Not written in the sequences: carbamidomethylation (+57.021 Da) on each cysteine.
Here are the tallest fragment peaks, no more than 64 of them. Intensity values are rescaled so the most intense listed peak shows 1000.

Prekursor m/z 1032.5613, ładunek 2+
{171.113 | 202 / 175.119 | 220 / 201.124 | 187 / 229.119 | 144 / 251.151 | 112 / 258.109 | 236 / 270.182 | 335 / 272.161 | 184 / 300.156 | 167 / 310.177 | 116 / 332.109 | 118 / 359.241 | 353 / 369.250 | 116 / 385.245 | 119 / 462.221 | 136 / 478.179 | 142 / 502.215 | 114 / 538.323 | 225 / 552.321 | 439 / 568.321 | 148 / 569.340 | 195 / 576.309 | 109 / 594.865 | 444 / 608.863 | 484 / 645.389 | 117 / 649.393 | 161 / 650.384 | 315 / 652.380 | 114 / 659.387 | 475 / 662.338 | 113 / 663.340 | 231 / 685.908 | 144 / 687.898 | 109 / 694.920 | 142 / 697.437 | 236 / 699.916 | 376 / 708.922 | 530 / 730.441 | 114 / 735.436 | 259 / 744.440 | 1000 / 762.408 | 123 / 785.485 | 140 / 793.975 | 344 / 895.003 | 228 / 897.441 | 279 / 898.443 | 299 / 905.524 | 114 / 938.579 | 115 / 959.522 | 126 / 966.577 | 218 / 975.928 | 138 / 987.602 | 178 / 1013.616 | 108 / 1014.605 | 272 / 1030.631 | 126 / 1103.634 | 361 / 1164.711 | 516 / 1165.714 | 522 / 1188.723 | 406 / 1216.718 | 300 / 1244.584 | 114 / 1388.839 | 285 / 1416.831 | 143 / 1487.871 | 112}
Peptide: ADIIRKPTAHITVAVSDEQ
Probability correct: 99%
Close rivals: n/a
Modified residues: none; Elemental formula: C89H150N26O30; Calculated monoisotopic mass: 2063.1011 Da; Intensity explained: 59%; Cleavages seen: 12 of 18; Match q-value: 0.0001; Species: Fusobacterium nucleatum; Residues whose order the peaks leave open: A1-I3, I4-R5, P7-A9, S16-D17
Peaks accounted for: b14^2+ = 744.440; b13^2+ = 708.922; b11^2+ = 608.863; b12^2+ = 659.387; b10^2+ = 552.321; a11 = 1188.723; b13-18^2+ = 699.916; b10 = 1103.634; b15^2+ = 793.975; internal-VAV = 270.182; b12-18^2+ = 650.384; b11 = 1216.718; a13 = 1388.839; b14-18^2+ = 735.436; b6 = 697.437; y2-18 = 258.109; b17^2+ = 895.003; b9 = 966.577; internal-VA = 171.113; b5 = 569.340; internal-TV = 201.124; a3 = 272.161; b3 = 300.156; internal-DI = 229.119; b13 = 1416.831; y4 = 478.179; b18^2+ = 959.522; internal-ITVA = 385.245; internal-SDE = 332.109; a9 = 938.579; b14 = 1487.871; internal-HI = 251.151

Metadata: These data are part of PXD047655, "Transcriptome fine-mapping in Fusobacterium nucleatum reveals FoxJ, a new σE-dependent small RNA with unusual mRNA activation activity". This one is from Fusobacterium nucleatum subsp. nucleatum ATCC 23726. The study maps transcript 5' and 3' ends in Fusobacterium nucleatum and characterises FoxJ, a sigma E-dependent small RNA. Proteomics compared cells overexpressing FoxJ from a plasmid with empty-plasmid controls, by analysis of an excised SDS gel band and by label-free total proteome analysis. Sample conditions: strain: ATCC 23726; material: cells; genome: NZ_CP028109.1. Digestion of the proteins employed trypsin. The instrument in this experiment was Orbitrap Fusion; ions were fragmented by HCD.